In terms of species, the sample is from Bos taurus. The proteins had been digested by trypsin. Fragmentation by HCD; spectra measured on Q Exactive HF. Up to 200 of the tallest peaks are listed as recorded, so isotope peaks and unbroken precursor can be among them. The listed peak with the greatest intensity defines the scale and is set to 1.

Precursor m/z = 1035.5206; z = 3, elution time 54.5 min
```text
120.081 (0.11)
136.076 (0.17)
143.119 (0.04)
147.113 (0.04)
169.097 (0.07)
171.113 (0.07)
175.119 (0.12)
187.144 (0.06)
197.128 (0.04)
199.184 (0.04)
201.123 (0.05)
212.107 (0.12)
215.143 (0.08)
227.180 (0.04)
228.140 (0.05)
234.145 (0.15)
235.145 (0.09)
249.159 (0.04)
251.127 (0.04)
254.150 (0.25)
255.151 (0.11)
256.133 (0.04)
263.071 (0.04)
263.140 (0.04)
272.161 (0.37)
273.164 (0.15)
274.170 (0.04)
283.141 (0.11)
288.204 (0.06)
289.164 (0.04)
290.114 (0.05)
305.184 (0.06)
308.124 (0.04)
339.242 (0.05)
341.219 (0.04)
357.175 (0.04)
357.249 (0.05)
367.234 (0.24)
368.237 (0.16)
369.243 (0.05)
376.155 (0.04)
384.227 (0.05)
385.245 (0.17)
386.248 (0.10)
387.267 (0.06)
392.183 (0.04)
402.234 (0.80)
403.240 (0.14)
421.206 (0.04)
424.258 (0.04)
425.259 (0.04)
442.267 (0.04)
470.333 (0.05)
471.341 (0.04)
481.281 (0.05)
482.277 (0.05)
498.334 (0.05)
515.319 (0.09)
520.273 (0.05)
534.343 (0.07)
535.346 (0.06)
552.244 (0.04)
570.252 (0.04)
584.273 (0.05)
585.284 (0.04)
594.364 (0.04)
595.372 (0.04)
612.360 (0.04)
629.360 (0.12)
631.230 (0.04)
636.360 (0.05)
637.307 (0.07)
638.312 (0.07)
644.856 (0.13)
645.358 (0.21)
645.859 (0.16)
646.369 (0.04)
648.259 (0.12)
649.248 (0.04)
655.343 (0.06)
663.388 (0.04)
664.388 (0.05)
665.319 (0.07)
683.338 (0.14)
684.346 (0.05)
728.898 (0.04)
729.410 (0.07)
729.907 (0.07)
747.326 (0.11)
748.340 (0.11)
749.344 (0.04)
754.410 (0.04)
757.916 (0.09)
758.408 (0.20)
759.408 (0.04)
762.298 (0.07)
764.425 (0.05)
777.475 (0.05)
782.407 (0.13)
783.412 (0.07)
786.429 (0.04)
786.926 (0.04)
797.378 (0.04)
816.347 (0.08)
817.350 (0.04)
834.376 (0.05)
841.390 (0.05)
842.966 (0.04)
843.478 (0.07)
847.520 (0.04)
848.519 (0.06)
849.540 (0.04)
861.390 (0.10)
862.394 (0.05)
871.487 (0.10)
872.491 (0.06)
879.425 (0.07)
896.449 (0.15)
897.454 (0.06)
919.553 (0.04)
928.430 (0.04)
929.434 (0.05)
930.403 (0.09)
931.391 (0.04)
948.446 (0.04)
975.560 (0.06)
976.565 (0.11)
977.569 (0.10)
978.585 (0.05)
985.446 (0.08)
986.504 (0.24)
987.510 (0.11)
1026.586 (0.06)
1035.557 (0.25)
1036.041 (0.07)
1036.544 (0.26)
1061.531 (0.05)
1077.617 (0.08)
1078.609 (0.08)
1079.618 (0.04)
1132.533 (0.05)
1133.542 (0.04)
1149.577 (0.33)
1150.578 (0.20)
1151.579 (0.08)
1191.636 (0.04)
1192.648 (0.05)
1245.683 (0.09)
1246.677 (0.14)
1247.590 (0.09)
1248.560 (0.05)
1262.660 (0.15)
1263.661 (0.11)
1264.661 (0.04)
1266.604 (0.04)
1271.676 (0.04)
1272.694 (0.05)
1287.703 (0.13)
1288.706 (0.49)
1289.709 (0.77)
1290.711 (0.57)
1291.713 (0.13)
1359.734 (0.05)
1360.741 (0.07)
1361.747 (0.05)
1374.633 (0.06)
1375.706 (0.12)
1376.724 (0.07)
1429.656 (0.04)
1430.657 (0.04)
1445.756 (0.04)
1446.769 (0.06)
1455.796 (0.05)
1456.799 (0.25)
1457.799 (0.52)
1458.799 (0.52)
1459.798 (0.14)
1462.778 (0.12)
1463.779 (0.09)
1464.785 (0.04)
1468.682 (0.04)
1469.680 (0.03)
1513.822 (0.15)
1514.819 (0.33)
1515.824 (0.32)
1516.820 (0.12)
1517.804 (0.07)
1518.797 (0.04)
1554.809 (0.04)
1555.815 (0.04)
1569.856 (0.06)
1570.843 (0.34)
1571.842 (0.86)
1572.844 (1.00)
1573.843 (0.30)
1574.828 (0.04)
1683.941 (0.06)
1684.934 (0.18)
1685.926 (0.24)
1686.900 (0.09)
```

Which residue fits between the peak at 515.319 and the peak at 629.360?
The spacing comes out at 114.041. That corresponds to asparagine (N), residue mass 114.043.

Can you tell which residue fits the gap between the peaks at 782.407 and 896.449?
Difference 114.042, in line with asparagine (N) (residue mass 114.043).

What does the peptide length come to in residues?
Residue count: 28.

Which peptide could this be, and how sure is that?
VYGSYLVNPESGYNVSLLYDLENLPASK
Estimated confidence: confident, 99%
Alternative assignments: none

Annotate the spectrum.
147.11 y1, 234.15 y2, 305.18 y3, 402.23 y4, 515.32 y5, 629.36 y6, 758.41 y7, 871.49 y8, 1149.58 y10, 1262.66 y11, 1462.78 y13, 263.14 b2, 570.25 b5, 683.34 b6, 782.41 b7, 896.45 b8, 1266.60 b12, 1429.66 b13, 384.23 y4-H2O, 249.16 y5-H2O++, 1445.76 y13-NH3, 552.24 b5-H2O, 879.43 b8-NH3, 235.15 a2, 655.34 a6, 754.41 a7, 290.11 YGS-H2O internal, 308.12 YGS internal, 357.18 LEN internal, 392.18 LYD internal, 421.21 GSYL internal, 424.26 LVNP internal, 648.26 PESGYN internal, 136.08 Y immonium, 403.24 y4 13C, 684.35 b6 13C, 759.41 y7 13C, 783.41 b7 13C, 872.49 y8 13C, 897.45 b8 13C, 1150.58 y10 13C, 1151.58 y10 13C2, 1263.66 y11 13C, 1264.66 y11 13C2, 1430.66 b13 13C, 1446.77 y13-NH3 13C, 1463.78 y13 13C, 1464.79 y13 13C2
Further peaks fit a co-eluting peptide: GLTLLGGPAPNTGAALEFVLR [z=2] - 171.11 b2, 175.12 y1, 272.16 b3, 288.20 y2, 385.25 b4, 975.56 y9, 1287.70 y12, 1455.80 y14